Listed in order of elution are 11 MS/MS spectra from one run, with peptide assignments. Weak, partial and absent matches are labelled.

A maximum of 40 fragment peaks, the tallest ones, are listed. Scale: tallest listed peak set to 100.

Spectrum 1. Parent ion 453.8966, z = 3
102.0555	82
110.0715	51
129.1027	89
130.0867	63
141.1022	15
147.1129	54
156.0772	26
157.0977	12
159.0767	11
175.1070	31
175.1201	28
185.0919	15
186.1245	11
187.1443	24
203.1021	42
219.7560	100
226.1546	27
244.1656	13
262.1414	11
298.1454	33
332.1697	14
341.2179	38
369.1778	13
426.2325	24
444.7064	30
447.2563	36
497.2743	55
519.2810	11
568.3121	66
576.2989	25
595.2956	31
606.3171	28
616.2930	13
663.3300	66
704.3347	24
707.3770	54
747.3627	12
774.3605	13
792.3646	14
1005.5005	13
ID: KPEAAAESEK[Carbamidomethyl]DK
Estimated confidence: 0.75
Also possible: something unlisted (confidence 0.25)
Assigned peaks:
* 102.0555 = immonium E
* 129.1027 = y1-H2O
* 130.0867 = y1-NH3
* 147.1129 = y1
* 226.1546 = b2
* 262.1414 = y2
* 332.1697 = y5++
* 369.1778 = int PEAA
* 426.2325 = b4
* 447.2563 = y3
* 497.2743 = b5
* 568.3121 = b6
* 576.2989 = y4
* 616.2930 = y11++
* 663.3300 = y5
* 774.3605 = y6-H2O
* 792.3646 = y6

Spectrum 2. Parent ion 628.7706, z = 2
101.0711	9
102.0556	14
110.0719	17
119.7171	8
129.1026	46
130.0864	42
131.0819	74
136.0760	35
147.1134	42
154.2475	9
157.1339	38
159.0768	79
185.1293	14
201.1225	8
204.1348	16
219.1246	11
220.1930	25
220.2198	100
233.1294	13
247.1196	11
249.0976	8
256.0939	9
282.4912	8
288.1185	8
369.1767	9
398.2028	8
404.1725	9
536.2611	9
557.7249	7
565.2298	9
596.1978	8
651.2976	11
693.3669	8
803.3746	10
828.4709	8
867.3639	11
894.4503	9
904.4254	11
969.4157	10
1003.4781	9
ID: SAETSEM[Oxidation]NWGK via the M+1 peak
Estimated confidence: 0.99
Assigned peaks:
* 102.0556 = immonium E
* 129.1026 = y1-H2O
* 130.0864 = y1-NH3
* 131.0819 = a2
* 147.1134 = y1
* 159.0768 = b2
* 204.1348 = y2
* 288.1185 = b3
* 651.2976 = y5
* 803.3746 = y7-CH4SO
* 867.3639 = y7

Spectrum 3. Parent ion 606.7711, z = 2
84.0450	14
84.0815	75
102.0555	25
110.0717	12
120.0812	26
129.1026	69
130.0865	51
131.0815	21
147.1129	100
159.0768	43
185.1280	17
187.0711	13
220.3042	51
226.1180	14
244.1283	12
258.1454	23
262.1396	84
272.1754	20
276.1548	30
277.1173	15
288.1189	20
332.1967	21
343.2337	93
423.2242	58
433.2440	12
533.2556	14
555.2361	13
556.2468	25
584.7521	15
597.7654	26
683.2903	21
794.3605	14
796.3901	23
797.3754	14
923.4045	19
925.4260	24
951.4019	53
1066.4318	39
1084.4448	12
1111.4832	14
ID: TGEELQAAEDK, carrying a sodium ion in place of a proton (+21.982 Da) at an undetermined site
Estimated confidence: 0.90
Assigned peaks:
* 84.0450 = immonium E-H2O
* 84.0815 = immonium K-NH3
* 102.0555 = immonium E
* 129.1026 = y1-H2O
* 130.0865 = y1-NH3
* 131.0815 = a2
* 147.1129 = y1
* 159.0768 = b2
* 187.0711 = int GE
* 244.1283 = y2-H2O
* 262.1396 = y2
* 288.1189 = b3
* 555.2361 = y5
* 556.2468 = y10++
* 597.7654 = prec-H2O++
* 683.2903 = y6
* 796.3901 = y7
* 923.4045 = a9
* 925.4260 = y8
* 951.4019 = b9
* 1066.4318 = b10
* 1111.4832 = y10

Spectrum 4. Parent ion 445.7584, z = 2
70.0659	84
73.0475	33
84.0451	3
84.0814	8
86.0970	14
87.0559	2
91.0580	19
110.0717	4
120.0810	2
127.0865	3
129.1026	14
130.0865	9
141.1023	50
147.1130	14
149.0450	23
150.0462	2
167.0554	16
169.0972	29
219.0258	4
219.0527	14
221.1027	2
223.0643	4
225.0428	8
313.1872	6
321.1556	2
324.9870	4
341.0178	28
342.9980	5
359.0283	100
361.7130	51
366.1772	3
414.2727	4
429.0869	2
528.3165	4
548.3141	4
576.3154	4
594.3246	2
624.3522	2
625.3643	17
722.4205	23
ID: PAPPNGPLK
Estimated confidence: 0.99
Assigned peaks:
* 70.0659 = immonium P
* 84.0814 = immonium K-NH3
* 86.0970 = immonium L/I
* 87.0559 = immonium N
* 129.1026 = y1-H2O
* 130.0865 = y1-NH3
* 141.1023 = a2
* 147.1130 = y1
* 169.0972 = b2
* 313.1872 = y6++
* 361.7130 = y7++
* 366.1772 = int PPNG
* 414.2727 = y4
* 528.3165 = y5
* 576.3154 = int PPNGPL
* 625.3643 = y6
* 722.4205 = y7

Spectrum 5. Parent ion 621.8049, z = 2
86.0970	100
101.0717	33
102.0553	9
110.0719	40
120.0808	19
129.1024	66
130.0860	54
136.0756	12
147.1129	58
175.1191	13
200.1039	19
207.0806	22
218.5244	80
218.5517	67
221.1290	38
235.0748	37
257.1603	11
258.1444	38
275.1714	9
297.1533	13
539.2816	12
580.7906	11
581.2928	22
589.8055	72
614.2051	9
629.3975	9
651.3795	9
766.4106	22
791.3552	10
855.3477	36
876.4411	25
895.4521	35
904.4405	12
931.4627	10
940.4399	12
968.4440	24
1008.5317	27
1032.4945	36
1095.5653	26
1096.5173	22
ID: M[Oxidation]SLEDLQLQK with a sodium ion in place of a proton (+21.982 Da) (unlocalised)
Estimated confidence: 0.90
Assigned peaks:
* 86.0970 = immonium L/I
* 101.0717 = immonium Q
* 102.0553 = immonium E
* 129.1024 = y1-H2O
* 130.0860 = y1-NH3
* 147.1129 = y1
* 207.0806 = a2
* 235.0748 = b2
* 257.1603 = y2-H2O
* 258.1444 = y2-NH3
* 275.1714 = y2
* 539.2816 = y9-H2O++
* 589.8055 = prec-CH4SO++
* 614.2051 = b5
* 629.3975 = y5
* 766.4106 = y6
* 791.3552 = b7-CH4SO
* 855.3477 = b7
* 895.4521 = y7
* 904.4405 = b8-CH4SO
* 940.4399 = a8
* 968.4440 = b8
* 1008.5317 = y8
* 1032.4945 = b9-CH4SO
* 1095.5653 = y9

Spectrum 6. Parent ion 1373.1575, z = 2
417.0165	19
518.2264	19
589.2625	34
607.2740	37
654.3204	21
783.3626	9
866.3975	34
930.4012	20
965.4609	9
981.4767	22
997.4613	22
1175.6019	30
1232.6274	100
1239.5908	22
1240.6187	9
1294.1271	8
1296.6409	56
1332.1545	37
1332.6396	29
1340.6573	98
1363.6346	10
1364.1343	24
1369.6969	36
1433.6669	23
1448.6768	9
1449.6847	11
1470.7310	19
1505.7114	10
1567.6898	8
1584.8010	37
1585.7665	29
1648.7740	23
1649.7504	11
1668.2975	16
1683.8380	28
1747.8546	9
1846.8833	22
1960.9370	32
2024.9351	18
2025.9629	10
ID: SATEFAINYVNTHGPLVM[Oxidation]ETNTYR via the M+1 peak
Estimated confidence: 0.90
Assigned peaks:
* 518.2264 = b5-H2O
* 589.2625 = b6-H2O
* 607.2740 = b6
* 654.3204 = y5
* 783.3626 = y6
* 866.3975 = y7-CH4SO
* 930.4012 = y7
* 981.4767 = b18++
* 997.4613 = b9
* 1175.6019 = y10-CH4SO
* 1232.6274 = y11-CH4SO
* 1239.5908 = y10
* 1296.6409 = y11
* 1340.6573 = prec-CH4SO++
* 1363.6346 = prec-H2O++
* 1364.1343 = prec-NH3++
* 1433.6669 = y12
* 1448.6768 = b13
* 1449.6847 = b13 M+1
* 1470.7310 = y13-CH4SO
* 1505.7114 = b14
* 1648.7740 = y14
* 1683.8380 = y15-CH4SO
* 1747.8546 = y15
* 2024.9351 = y17

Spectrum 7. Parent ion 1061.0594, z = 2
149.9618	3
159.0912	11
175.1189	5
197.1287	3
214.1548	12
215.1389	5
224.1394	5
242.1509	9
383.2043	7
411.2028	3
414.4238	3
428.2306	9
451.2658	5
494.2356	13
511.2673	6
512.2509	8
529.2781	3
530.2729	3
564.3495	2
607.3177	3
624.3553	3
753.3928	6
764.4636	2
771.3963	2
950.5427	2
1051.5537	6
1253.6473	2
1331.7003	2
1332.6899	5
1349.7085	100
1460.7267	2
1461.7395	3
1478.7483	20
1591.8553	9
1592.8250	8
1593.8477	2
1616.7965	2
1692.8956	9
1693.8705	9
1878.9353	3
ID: QLWTLEPSNTGESIIYLR via the M+1 peak
Estimated confidence: 0.99
Assigned peaks:
* 159.0912 = immonium W
* 175.1189 = y1
* 197.1287 = int TL-H2O
* 214.1548 = a2
* 215.1389 = int TL
* 224.1394 = b2-H2O
* 242.1509 = b2
* 411.2028 = b3-NH3
* 428.2306 = b3
* 451.2658 = y3
* 511.2673 = b4-H2O
* 512.2509 = b4-NH3
* 529.2781 = b4
* 564.3495 = y4
* 624.3553 = b5-H2O
* 753.3928 = b6-H2O
* 764.4636 = y6
* 771.3963 = b6
* 950.5427 = y8
* 1051.5537 = prec-H2O++
* 1331.7003 = y12-H2O
* 1332.6899 = y12-NH3
* 1349.7085 = y12
* 1460.7267 = y13-H2O
* 1461.7395 = y13-NH3
* 1478.7483 = y13
* 1591.8553 = y14
* 1692.8956 = y15
* 1878.9353 = y16

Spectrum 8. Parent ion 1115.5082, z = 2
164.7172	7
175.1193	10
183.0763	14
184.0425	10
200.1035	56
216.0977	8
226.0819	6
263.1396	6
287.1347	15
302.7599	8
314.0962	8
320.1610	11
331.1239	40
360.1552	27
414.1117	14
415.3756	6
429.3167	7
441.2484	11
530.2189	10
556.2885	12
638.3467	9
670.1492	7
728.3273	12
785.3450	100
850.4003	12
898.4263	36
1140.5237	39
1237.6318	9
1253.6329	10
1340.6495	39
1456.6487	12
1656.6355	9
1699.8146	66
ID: AQSQDPFDSLNQIGGDDFFK via the M+1 peak
Estimated confidence: 0.99
Assigned peaks:
* 183.0763 = b2-NH3
* 200.1035 = b2
* 216.0977 = int QS
* 287.1347 = b3
* 331.1239 = int SQD
* 360.1552 = int DPF
* 441.2484 = y3
* 530.2189 = b5
* 728.3273 = y6
* 785.3450 = y7
* 850.4003 = y15++
* 898.4263 = y8
* 1140.5237 = y10
* 1253.6329 = y11
* 1340.6495 = y12
* 1699.8146 = y15

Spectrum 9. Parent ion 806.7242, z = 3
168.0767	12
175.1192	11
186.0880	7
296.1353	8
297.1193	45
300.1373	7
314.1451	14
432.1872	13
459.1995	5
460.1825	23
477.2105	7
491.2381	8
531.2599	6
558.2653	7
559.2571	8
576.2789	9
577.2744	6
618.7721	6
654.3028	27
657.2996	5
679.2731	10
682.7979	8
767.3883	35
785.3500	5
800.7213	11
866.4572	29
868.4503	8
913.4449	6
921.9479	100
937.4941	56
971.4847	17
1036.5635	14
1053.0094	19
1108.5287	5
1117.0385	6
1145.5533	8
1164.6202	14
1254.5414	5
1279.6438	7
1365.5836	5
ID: QGQYVPMAIEDQVAVIYC[Carbamidomethyl]GVR with a sodium ion in place of a proton (+21.982 Da); the site is not settled
Estimated confidence: 0.90
Assigned peaks:
* 168.0767 = b2-H2O
* 175.1192 = y1
* 186.0880 = b2
* 296.1353 = b3-H2O
* 297.1193 = b3-NH3
* 300.1373 = int PMA
* 314.1451 = b3
* 459.1995 = b4-H2O
* 460.1825 = b4-NH3
* 477.2105 = b4
* 491.2381 = y4
* 558.2653 = b5-H2O
* 559.2571 = b5-NH3
* 576.2789 = b5
* 654.3028 = y5
* 679.2731 = int PMAIE[Cation:Na]D
* 767.3883 = y6
* 800.7213 = prec-H2O+++
* 866.4572 = y7
* 921.9479 = y16++
* 937.4941 = y8
* 971.4847 = y17++
* 1036.5635 = y9
* 1053.0094 = y18++
* 1108.5287 = y19-NH3++
* 1117.0385 = y19++
* 1145.5533 = y20++
* 1164.6202 = y10
* 1254.5414 = b11
* 1279.6438 = y11
* 1365.5836 = b12-NH3

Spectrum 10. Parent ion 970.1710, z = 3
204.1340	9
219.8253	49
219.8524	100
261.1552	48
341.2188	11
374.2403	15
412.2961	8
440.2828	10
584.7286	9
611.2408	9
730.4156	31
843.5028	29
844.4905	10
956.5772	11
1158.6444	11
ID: GLGLVYSISDSGSQSDLANSLLDQLIGGK via the M+1 peak
Estimated confidence: 0.80
Also possible: GLGLVYSISDSGSQSDLAN[Deamidated]SLLDQLIGGK (confidence 0.10)
Deamidation and a 13C precursor both add about 1 Da.
Assigned peaks for the leading candidate:
* 204.1340 = y2
* 261.1552 = y3
* 341.2188 = b4
* 374.2403 = y4
* 440.2828 = b5
* 730.4156 = y7
* 843.5028 = y8
* 956.5772 = y9

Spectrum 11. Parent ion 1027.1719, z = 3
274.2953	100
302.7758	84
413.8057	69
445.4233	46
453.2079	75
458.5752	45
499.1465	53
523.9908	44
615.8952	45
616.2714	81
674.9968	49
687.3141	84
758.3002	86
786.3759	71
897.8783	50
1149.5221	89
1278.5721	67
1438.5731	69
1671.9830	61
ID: LVLEQVVTTIASVADTC[Carbamidomethyl]ESEFVAYYDR via the M+1 peak
Estimated confidence: 0.90
Assigned peaks:
* 453.2079 = y3
* 616.2714 = y4
* 687.3141 = y5
* 786.3759 = y6
* 1149.5221 = y9
* 1278.5721 = y10
* 1438.5731 = y11

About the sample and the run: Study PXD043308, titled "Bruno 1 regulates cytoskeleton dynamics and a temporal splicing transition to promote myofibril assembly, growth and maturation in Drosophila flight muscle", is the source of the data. The sample was taken from Drosophila melanogaster. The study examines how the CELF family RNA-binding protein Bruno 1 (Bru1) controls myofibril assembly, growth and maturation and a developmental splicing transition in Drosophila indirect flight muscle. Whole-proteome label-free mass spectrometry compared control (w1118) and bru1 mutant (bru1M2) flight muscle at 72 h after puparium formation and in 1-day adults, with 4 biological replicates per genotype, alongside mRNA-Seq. Experimental condition: material: flight muscle. Protein cleavage by trypsin. Instrument: Q Exactive HF, HCD.